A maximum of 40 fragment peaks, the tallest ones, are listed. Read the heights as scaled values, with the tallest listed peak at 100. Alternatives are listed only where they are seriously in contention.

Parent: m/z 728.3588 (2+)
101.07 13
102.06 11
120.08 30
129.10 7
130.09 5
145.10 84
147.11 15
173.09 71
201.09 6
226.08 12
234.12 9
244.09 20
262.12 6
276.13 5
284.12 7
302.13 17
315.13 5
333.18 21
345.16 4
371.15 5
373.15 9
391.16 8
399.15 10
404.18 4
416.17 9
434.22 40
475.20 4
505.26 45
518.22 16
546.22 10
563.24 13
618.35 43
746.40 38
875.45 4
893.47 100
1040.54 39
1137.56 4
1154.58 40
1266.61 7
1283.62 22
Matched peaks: 147.11 [y1 +K], 333.18 [y3 +GE], 434.22 [y4 +T], 505.26 [y5 +A], 618.35 [y6 +L], 746.40 [y7 +Q], 893.47 [y8 +F], 1040.54 [y9 +F], 1154.58 [y10 +N], 1283.62 [y11 +E], 173.09 [b2 +TA], 302.13 [b3 +E], 416.17 [b4 +N], 563.24 [b5 +F], 129.10 [y1-H2O], 130.09 [y1-NH3], 1137.56 [y10-NH3], 284.12 [b3-H2O], 399.15 [b4-NH3], 546.22 [b5-NH3], 145.10 [a2], 201.09 [internal-AE], 226.08 [internal-EN-H2O], 234.12 [internal-NF-CO], 244.09 [internal-EN], 262.12 [internal-NF], 276.13 [internal-FQ], 315.13 [internal-AEN], 373.15 [internal-ENF-H2O], 391.16 [internal-ENF], 101.07 [immonium Q], 102.06 [immonium E], 120.08 [immonium F]
Peptide call: TAENFFQLATGEK, very high, 99%
Chemical formula: C65H98N16O22 | Precursor mass error: -0.8 ppm | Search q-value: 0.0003 | Taxon: Nematostella vectensis

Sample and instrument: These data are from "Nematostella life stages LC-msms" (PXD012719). The origin of the sample is Nematostella vectensis. enzyme=trypsin. Note that the instrument was Q Exactive. Processing: isotope clusters collapsed and converted to charge 1; other peaks left as measured.